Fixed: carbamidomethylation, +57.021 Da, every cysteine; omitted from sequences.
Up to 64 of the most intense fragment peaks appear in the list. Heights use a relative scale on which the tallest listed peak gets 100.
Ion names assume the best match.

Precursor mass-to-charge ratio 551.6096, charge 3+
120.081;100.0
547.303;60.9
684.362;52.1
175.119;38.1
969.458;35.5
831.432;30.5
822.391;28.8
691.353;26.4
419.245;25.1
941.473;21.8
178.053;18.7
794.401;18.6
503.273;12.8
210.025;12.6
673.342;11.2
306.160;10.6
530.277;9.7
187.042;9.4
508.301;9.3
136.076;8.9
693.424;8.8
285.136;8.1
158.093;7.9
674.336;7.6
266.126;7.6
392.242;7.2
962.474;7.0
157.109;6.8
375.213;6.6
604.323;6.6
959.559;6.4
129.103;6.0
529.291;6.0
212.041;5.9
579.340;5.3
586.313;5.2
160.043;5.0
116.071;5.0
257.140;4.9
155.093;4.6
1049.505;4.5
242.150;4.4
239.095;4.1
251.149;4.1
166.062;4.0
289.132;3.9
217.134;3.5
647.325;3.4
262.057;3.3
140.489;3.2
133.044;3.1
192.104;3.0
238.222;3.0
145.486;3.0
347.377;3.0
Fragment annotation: y(1) +R (175.119) | y(2) +M (306.160) | y(3) +L (419.245) | y(4) +Q (547.303) | y(5) +H (684.362) | y(6) +F (831.432) | y(7) +M (962.474) | y(8) +S (1049.505) | b(3) +RFA (375.213) | b(4) +Q (503.273) | b(5) +T (604.323) | b(6) +S (691.353) | b(7) +M (822.391) | b(8) +F (969.458) | b(11)++ +HQL (674.336) | y(1)-H2O (157.109) | y(1)-NH3 (158.093) | y(2)-NH3 (289.132) | y(4)-H2O (529.291) | y(4)-NH3 (530.277) | b(5)-H2O (586.313) | b(6)-H2O (673.342) | a(7) (794.401) | a(8) (941.473) | internal-QL (242.150) | internal-FH-CO (257.140) | internal-HQ (266.126) | internal-FH (285.136) | F immonium (120.081)
Best hit: RFAQTSMFHQLMR (confidence 0.99)
Mods: none
Molecular formula: C72H113N23O18S2
Theoretical neutral mass: 1651.8075 Da
Precursor error: -0.3 ppm
Explained intensity: 79%
Protein match: Uncharacterized protein (LtaPh_3215351, A0A640KQ23)
Location: 8-20
Protein's organism: Leishmania tarentolae
Precursor neutral mass: 1651.807 Da

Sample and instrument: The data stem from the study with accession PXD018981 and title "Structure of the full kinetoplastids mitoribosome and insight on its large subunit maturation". The study's record names Leishmania tarentolae and Trypanosoma cruzi cruzi. Cryo-EM study of mitoribosomes purified from the kinetoplastid parasites Leishmania tarentolae and Trypanosoma cruzi. Proteomics of the purified mitoribosome samples identifies their protein composition. The two species are analysed separately, without a treatment comparison. Protease for the digest: trypsin. Spectra were acquired on Q Exactive.